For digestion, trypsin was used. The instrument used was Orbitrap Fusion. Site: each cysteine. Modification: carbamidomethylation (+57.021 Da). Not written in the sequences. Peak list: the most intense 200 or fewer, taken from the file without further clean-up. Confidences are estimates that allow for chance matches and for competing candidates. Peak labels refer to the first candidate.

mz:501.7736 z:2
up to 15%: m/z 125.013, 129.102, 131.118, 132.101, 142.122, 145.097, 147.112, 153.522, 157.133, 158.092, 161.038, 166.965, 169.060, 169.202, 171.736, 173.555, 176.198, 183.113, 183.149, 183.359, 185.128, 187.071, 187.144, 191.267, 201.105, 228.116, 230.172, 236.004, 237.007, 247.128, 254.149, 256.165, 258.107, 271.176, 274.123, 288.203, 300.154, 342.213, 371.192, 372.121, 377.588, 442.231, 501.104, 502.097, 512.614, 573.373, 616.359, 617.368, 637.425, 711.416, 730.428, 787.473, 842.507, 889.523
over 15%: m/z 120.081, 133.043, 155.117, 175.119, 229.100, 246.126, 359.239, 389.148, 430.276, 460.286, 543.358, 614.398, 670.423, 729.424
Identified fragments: 246.126 a2+, 729.424 y7+, 614.398 y6+, 430.276 y4+, 175.119 y1+, 133.043 a1+, 543.358 y5+, 389.148 b3+, 359.239 y3+, 371.192 internal DALA, 271.176 y2-NH3+, 842.507 y8+, 730.428 y7+ isotope, 187.071 internal DA, 185.128 internal AL, 256.165 internal ALA, 300.154 internal LDA, 274.123 b2+, 342.213 y3-NH3+, 158.092 y1-NH3+, 288.203 y2+, 711.416 y7-H2O+, 157.133 internal AL-CO, 247.128 a2+ isotope
Candidate: CLDALAALR
Assignment confidence: 0.99
Next best: none close
PTMs: only the fixed ones; Explained intensity: 62%; Backbone bonds with an ion: 8 of 8; Source protein: Zinc finger RNA-binding protein (ZFR, Q96KR1); Location: 899-907; Observed mass: 1001.533 Da